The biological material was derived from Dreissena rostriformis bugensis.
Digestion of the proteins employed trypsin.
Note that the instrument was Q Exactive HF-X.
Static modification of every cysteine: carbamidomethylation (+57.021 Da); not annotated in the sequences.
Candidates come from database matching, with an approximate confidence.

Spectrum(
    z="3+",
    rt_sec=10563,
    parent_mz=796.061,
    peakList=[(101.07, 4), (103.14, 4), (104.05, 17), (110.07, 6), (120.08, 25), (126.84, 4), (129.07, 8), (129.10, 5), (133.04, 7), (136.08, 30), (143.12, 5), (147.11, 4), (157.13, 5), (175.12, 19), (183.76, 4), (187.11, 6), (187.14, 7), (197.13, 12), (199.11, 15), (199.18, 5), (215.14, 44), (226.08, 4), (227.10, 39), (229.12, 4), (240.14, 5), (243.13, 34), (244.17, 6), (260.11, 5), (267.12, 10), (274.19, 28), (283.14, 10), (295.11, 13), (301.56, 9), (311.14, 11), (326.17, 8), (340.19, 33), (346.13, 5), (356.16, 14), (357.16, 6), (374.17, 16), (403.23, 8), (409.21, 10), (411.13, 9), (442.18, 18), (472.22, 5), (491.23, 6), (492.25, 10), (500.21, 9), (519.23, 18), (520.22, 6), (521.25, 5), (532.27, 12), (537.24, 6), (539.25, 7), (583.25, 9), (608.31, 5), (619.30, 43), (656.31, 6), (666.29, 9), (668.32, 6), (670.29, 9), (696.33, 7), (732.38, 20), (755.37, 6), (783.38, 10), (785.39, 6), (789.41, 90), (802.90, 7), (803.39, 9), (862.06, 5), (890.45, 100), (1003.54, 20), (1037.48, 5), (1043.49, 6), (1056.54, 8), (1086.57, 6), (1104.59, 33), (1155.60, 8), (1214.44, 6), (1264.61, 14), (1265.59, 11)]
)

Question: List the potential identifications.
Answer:
1. EIMYFVPELCTLTGLSEEVR (prob. 99%)

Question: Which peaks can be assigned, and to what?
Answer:
104.05 immonium M
120.08 immonium F
133.04 immonium C(cam)
136.08 immonium Y
175.12 y1
197.13 int(VP)
199.11 int(PE-CO)
215.14 a2
227.10 int(PE)
229.12 int(EV)
243.13 b2
267.12 int(MY-CO)
274.19 y2
283.14 int(YF-CO)
295.11 int(MY)
311.14 int(YF)
326.17 int(VPE)
340.19 int(PEL)
346.13 int(SEE)
356.16 b3-H2O
374.17 b3
403.23 y3
442.18 int(MYF)
519.23 b4-H2O
532.27 y4
537.24 b4
619.30 y5
666.29 b5-H2O
732.38 y6
783.38 b6
789.41 y7
890.45 y8
1003.54 y9
1086.57 y10-H2O
1104.59 y10
1264.61 y11

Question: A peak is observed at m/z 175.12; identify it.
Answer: m/z 175.12 corresponds to y1, i.e. the last residue (R), charge 1+.

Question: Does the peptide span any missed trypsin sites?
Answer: No, none.